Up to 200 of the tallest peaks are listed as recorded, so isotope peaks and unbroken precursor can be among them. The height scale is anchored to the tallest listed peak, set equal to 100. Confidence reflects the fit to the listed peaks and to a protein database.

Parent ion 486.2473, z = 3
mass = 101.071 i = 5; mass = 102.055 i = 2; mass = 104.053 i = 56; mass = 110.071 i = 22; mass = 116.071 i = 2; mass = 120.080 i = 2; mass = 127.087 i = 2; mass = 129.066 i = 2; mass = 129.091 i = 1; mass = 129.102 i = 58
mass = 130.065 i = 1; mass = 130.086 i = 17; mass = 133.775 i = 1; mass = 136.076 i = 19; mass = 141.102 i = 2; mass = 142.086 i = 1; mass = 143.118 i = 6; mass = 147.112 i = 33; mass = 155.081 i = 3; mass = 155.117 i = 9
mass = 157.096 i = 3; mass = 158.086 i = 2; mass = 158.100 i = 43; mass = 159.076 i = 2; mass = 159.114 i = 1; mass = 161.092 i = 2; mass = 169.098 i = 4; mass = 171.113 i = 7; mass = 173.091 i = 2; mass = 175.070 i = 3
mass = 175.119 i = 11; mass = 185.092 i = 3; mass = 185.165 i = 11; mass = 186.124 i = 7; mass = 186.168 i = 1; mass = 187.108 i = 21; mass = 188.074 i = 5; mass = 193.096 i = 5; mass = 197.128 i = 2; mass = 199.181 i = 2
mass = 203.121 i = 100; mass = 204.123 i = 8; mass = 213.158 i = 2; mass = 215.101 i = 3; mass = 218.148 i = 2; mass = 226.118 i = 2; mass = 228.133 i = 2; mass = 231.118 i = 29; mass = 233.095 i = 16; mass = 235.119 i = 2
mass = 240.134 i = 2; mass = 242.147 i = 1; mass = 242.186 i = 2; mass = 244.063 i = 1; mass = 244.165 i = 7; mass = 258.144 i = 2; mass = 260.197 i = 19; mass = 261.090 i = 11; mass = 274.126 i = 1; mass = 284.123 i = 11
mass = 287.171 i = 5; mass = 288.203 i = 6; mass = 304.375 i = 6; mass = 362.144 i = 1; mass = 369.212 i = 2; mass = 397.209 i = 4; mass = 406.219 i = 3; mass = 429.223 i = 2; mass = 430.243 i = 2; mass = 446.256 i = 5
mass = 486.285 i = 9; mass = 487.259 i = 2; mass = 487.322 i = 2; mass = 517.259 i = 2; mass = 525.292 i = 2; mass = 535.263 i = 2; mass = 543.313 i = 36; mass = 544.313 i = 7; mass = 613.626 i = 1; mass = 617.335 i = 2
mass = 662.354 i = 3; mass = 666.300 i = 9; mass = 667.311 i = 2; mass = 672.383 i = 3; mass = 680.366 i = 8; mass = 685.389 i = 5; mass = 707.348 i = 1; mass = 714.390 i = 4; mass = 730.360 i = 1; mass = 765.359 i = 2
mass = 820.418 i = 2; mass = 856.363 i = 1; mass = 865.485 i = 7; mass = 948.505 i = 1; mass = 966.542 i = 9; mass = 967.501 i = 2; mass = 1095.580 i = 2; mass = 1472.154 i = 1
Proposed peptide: MVMETGKHPGELK (confidence 99%)
PTMs: none | Molecular formula: C62H105N17O19S2 | Precursor mass error: -0.9 ppm | Intensity explained: 63% | Neutral mass: 1455.720 Da | Residues whose order the peaks leave open: M1-V2, G6-K7, G10-E11
Peak assignments: 102.055 imm(E); 104.053 imm(M); 110.071 imm(H); 127.087 int. PG-CO; 129.102 y1-H2O+; 130.086 y1-NH3+; 147.112 y1+; 155.081 int. PG; 159.076 int. TG; 186.124 int. GK; 203.121 a2+; 204.123 a2+ 13C; 231.118 b2+; 233.095 int. ME-CO; 235.119 int. HP; 242.186 y2-H2O+; 260.197 y2+; 261.090 int. ME; 284.123 int. PGE; 287.171 int. TGK; 397.209 int. PGEL; 446.256 y4+; 543.313 y5+; 544.313 y5+ 13C; 662.354 y6-H2O+; 680.366 y6+; 865.485 y8+; 966.542 y9+; 1095.580 y10+

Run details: Material from Prorocentrum donghaiense was analysed. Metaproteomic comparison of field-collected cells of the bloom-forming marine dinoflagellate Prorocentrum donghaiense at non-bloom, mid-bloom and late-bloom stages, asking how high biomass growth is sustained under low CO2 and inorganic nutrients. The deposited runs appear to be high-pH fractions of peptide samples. Sample details: material: cells (field phytoplankton); setting: coastal sea, dinoflagellate bloom area; extract: tryptic peptides, high-pH reversed-phase fraction. Digestion of the proteins employed trypsin. Peptides were fragmented with HCD and the spectra were recorded on Q Exactive HF.